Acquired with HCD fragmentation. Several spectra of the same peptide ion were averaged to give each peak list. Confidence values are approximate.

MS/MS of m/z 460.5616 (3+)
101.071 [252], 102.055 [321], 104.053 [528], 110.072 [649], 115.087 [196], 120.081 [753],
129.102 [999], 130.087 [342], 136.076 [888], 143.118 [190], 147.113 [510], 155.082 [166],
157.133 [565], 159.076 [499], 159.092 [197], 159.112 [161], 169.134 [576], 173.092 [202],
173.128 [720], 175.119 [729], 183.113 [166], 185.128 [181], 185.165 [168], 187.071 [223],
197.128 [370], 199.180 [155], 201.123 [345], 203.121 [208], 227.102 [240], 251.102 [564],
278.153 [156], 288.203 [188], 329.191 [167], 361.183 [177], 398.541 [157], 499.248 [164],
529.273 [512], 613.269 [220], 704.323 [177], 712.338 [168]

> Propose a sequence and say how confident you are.
DAPVVWVHDGER (99%)

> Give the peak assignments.
102.055: imm. E
110.072: imm. H
159.076: a2
159.092: imm. W
175.119: y1
187.071: b2
361.183: y3
398.541: y10+++
499.248: y8++
613.269: y5
712.338: y6